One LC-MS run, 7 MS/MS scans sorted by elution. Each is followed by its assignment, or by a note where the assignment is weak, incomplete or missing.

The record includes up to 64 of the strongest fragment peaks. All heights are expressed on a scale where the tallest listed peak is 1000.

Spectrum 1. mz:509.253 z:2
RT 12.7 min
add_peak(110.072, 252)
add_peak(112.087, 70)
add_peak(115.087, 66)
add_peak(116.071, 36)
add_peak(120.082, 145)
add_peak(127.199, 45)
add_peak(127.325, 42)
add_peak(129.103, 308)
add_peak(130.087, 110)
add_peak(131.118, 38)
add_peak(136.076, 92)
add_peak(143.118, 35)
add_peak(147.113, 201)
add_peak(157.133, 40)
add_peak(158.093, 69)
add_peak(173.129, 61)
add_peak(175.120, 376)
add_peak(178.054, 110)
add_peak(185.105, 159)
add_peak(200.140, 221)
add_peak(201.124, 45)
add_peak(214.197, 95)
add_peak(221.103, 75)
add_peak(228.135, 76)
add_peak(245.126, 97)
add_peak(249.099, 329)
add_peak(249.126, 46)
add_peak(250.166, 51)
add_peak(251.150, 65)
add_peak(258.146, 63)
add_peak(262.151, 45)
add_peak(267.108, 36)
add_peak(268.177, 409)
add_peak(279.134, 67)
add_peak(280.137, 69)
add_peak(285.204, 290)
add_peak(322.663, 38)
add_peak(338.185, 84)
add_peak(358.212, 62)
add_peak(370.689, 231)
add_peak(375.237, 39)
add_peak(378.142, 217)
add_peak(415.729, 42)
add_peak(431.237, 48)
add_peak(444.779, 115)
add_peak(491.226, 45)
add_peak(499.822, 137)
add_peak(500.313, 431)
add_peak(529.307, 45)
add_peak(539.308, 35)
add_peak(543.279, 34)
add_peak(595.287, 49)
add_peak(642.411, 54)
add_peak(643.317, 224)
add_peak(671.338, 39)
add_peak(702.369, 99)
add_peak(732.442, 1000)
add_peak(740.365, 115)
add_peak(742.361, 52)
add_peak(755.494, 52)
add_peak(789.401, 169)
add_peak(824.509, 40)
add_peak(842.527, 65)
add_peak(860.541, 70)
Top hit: HENTLFEK
Confidence in the match: possible
Annotation: [(147.11, "y1"), (267.11, "b2"), (595.29, "b5"), (742.36, "b6"), (129.10, "y1-H2O"), (130.09, "y1-NH3"), (258.15, "y2-H2O"), (249.10, "b2-H2O"), (110.07, "immonium H"), (120.08, "immonium F")]

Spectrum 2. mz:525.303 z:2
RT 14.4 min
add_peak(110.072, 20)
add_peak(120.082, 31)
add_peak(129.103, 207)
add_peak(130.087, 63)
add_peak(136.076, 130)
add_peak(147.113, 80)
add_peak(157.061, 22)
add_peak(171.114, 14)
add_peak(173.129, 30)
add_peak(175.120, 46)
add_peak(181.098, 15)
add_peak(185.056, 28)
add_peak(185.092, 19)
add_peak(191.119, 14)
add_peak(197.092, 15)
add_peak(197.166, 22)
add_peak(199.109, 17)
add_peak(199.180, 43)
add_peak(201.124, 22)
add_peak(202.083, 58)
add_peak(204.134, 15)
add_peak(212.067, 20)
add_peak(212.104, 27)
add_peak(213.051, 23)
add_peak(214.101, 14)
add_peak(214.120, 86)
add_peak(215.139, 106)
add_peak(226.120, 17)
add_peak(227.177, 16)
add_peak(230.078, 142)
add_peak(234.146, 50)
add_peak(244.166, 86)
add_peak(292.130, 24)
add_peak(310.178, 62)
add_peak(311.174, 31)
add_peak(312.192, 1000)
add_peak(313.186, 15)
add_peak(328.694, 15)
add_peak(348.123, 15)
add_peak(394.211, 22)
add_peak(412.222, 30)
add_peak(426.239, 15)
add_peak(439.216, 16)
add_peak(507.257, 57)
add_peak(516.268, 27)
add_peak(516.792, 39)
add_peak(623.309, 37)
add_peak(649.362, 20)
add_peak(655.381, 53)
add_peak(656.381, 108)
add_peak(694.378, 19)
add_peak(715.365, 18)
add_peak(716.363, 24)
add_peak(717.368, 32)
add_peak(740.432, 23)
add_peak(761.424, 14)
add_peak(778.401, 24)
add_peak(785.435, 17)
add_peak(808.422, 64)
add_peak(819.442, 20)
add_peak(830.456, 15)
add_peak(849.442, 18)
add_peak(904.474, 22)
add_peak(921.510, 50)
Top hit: KLNAAIEYK
Confidence in the match: probable
Explained intensity: 22%
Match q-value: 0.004
Species: Danio rerio
Order not fixed by the main ion series: A4-I6
Annotation: [(147.11, "y1"), (310.18, "y2"), (439.22, "y3"), (694.38, "y6"), (808.42, "y7"), (921.51, "y8"), (740.43, "b7"), (129.10, "y1-H2O"), (130.09, "y1-NH3"), (904.47, "y8-NH3"), (516.79, "p-NH3²⁺"), (136.08, "immonium Y")]

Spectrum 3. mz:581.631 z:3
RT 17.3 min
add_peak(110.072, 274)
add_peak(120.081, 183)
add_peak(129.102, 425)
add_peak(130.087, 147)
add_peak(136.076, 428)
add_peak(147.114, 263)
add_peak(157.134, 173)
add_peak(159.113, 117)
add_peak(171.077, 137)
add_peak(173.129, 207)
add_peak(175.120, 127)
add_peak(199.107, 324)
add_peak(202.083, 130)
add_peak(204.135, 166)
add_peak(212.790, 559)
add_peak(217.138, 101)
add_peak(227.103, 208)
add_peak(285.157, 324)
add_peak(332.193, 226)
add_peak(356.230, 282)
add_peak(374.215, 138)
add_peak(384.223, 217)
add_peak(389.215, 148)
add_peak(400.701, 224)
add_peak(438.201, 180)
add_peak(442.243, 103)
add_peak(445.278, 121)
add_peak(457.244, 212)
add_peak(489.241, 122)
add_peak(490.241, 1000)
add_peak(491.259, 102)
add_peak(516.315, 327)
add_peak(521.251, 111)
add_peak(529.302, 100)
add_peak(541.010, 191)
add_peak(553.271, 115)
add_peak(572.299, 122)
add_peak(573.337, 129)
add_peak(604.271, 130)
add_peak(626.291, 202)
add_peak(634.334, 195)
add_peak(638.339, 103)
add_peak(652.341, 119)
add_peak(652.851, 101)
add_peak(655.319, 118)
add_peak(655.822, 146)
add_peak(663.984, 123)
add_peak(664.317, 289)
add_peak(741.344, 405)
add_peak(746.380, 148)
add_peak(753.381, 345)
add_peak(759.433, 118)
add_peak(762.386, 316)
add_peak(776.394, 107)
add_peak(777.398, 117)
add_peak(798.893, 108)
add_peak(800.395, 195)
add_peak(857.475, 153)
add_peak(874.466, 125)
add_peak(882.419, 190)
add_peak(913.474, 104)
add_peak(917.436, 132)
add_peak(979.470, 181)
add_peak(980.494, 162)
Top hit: RNYSIQPHGLHYEK with an M+1 precursor
Confidence in the match: likely
Annotation: [(147.11, "y1"), (746.38, "y6"), (980.49, "y8"), (521.25, "b4"), (634.33, "b5"), (762.39, "b6"), (652.34, "b11²⁺"), (129.10, "y1-H2O"), (130.09, "y1-NH3"), (979.47, "b8-NH3"), (490.24, "b8-NH3²⁺"), (110.07, "immonium H"), (136.08, "immonium Y")]

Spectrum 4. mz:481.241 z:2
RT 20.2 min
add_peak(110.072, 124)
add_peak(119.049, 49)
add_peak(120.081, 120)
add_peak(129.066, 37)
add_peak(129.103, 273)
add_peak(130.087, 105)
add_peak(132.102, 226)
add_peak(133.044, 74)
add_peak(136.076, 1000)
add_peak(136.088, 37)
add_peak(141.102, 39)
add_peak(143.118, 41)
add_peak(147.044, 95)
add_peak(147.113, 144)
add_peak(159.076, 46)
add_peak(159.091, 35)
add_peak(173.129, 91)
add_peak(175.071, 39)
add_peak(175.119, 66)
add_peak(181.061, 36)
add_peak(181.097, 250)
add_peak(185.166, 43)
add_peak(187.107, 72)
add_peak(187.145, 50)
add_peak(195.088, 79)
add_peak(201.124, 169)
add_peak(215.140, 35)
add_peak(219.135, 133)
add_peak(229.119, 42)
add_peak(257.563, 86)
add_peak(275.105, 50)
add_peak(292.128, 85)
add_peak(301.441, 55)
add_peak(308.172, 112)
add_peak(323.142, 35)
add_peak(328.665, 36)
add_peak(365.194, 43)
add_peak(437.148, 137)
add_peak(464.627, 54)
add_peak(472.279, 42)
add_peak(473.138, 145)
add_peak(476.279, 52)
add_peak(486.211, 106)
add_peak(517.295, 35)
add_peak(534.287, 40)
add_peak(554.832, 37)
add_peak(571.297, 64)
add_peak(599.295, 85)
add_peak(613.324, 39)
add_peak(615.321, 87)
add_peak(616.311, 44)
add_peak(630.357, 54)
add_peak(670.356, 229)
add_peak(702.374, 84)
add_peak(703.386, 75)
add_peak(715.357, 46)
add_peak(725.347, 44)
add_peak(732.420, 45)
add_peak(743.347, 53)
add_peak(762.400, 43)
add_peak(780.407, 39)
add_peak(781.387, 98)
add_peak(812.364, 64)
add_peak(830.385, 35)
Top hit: YQGHIGSSL
Confidence in the match: confident
Explained intensity: 51%
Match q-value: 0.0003
Species: Danio rerio
Order not fixed by the main ion series: Y1-Q2
Annotation: [(132.10, "y1"), (219.14, "y2"), (476.28, "y5"), (613.32, "y6"), (670.36, "y7"), (292.13, "b2"), (486.21, "b4"), (599.30, "b5"), (328.67, "b6²⁺"), (743.35, "b7"), (830.39, "b8"), (201.12, "y2-H2O"), (780.41, "y8-H2O"), (781.39, "y8-NH3"), (275.11, "b2-NH3"), (725.35, "b7-H2O"), (812.36, "b8-H2O"), (571.30, "a5"), (715.36, "a7"), (175.07, "internal SS"), (195.09, "internal GH"), (308.17, "internal GHI"), (365.19, "internal GHIG"), (110.07, "immonium H"), (136.08, "immonium Y")]

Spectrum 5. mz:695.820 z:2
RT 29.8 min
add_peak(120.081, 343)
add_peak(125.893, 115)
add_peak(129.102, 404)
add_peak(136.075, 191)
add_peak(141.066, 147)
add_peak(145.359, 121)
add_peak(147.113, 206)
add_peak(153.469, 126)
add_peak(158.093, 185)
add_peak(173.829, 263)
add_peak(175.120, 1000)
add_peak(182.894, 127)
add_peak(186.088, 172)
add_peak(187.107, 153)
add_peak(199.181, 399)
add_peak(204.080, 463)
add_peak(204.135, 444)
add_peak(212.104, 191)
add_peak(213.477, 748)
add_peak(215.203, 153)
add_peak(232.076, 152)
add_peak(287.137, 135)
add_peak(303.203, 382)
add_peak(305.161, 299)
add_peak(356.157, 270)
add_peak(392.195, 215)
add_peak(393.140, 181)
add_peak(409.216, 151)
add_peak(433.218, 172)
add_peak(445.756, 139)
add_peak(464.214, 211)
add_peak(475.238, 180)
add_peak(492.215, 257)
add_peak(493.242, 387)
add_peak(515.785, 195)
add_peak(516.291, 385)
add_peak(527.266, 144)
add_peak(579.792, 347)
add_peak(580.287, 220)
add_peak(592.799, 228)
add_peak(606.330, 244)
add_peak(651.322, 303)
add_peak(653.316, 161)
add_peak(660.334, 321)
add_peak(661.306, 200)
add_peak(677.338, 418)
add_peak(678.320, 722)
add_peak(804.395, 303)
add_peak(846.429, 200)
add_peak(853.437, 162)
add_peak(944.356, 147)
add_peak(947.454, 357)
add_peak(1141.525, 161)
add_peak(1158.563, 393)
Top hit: C[+57.0215]APNTWNINSGR with an M+1 precursor
Confidence in the match: confident
Explained intensity: 26%
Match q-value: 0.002
Species: Danio rerio
Order not fixed by the main ion series: C1-A2, P3-N4, N7-I8, N9-G11
Annotation: [(175.12, "y1"), (433.22, "y4"), (660.33, "y6"), (846.43, "y7"), (947.45, "y8"), (1158.56, "y10"), (579.79, "y10²⁺"), (232.08, "b2"), (158.09, "y1-NH3"), (1141.53, "y10-NH3"), (204.08, "a2")]

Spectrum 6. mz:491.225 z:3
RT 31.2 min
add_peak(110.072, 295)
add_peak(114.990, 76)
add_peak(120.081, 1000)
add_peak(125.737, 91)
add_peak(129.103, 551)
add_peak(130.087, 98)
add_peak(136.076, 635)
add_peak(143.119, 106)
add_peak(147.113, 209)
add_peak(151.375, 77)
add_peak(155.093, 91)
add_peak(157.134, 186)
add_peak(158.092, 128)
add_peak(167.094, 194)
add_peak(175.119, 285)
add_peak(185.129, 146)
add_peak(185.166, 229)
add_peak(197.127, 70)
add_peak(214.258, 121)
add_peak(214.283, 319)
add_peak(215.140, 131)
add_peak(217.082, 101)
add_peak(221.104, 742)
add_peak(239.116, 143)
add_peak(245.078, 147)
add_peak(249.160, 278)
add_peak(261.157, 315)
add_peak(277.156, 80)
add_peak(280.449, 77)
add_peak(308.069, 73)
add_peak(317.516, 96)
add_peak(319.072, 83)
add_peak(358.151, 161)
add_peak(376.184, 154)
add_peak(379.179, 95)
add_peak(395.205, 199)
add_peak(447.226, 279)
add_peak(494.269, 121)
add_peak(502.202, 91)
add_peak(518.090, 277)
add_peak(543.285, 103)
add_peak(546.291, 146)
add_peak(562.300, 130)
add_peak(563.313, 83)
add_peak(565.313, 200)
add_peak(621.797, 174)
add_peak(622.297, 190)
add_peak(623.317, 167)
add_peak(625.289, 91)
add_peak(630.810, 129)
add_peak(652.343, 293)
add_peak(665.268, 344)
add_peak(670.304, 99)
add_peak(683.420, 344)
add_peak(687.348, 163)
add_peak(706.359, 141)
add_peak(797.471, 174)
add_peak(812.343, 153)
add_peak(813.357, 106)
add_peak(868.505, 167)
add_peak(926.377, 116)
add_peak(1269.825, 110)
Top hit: H[+57.0215]YSGYFNVADNK
Confidence in the match: likely
Other possibilities: [+57.0215]-HYSGYFNVADNK [unlikely]
Localization is not certain.
Annotation under the best match: [(147.11, "y1"), (261.16, "y2"), (376.18, "y3"), (447.23, "y4"), (546.29, "y5"), (358.15, "b2"), (502.20, "b4"), (665.27, "b5"), (812.34, "b6"), (926.38, "b7"), (129.10, "y1-H2O"), (130.09, "y1-NH3"), (395.21, "y7-H2O²⁺"), (167.09, "a1"), (110.07, "immonium H"), (120.08, "immonium F"), (136.08, "immonium Y")]

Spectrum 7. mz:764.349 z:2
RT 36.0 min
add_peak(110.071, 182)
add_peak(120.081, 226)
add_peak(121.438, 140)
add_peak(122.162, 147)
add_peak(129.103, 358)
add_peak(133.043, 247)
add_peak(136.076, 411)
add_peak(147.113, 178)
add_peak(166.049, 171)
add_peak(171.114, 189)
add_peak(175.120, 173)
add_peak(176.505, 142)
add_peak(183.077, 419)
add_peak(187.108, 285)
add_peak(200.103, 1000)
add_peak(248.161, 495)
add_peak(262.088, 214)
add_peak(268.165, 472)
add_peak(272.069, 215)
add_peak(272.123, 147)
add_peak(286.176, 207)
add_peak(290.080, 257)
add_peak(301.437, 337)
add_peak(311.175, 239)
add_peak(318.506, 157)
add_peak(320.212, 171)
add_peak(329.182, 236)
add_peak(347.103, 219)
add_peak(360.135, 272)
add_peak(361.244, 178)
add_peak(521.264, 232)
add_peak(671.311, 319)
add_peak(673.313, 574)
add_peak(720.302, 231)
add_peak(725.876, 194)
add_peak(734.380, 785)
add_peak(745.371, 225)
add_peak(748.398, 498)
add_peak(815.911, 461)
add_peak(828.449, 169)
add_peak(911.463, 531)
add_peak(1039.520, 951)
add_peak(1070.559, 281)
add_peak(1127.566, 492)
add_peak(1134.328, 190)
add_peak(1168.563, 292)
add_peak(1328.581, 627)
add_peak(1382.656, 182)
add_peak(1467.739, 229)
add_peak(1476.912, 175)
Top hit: AQC[+57.0215]EGAYGW[+15.9949]QITK
Confidence in the match: likely
Annotation: [(147.11, "y1"), (248.16, "y2"), (361.24, "y3"), (748.40, "y6"), (911.46, "y7"), (1039.52, "y9"), (1168.56, "y10"), (200.10, "b2"), (360.14, "b3"), (129.10, "y1-H2O"), (183.08, "b2-NH3"), (347.10, "internal C[+57.0215]EG"), (133.04, "immonium C(cam)"), (136.08, "immonium Y")]

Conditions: The material is from Danio rerio. Conditions of this sample: material: gastrointestinal tract. Digestion protease: trypsin. Fragmentation by HCD; spectra measured on Q Exactive HF.